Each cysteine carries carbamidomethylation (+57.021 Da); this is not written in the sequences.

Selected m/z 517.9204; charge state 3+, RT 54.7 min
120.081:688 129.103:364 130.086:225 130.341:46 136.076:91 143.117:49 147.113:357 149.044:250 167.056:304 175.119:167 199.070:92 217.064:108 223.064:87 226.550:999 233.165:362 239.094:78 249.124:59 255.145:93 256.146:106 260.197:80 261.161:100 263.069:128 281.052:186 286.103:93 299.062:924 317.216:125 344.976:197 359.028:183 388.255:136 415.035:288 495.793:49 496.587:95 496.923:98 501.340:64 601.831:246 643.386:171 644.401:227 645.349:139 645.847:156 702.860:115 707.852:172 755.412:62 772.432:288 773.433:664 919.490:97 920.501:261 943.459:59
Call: M[Oxidation]DSPDRADFLAGLK
How sure: firm
PTMs: oxidation on M1
Precursor error: -0.3 ppm
Matched intensity: 33%
Backbone bonds with an ion: 9 of 13
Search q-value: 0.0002
Source protein: 2-hydroxyacid dehydrogenase (FOMPIDRAFT_1026385, S8DML3)
Residues: 30-43
Measured neutral mass: 1550.739 Da
Explained peaks:
ion	m/z
imm. F	120.081
y_1-H2O	129.103
y_1-NH3	130.086
y_1	147.113
b_2-CH4SO	199.070
y_2	260.197
b_2	263.069
b_3-CH4SO	286.103
y_3	317.216
y_4	388.255
y_9 2+	495.793
precursor-CH4SO 3+	496.587
precursor-CH4SO 3+ isotope	496.923
y_5	501.340
y_11 2+	601.831
y_12 2+	645.349
y_12 2+ isotope	645.847
y_13 2+	702.860

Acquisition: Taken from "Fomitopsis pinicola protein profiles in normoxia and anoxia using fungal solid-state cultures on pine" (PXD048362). Organism of origin: Fomitopsis pinicola. The peptides result from digestion with trypsin. The instrument used was Orbitrap Exploris 480.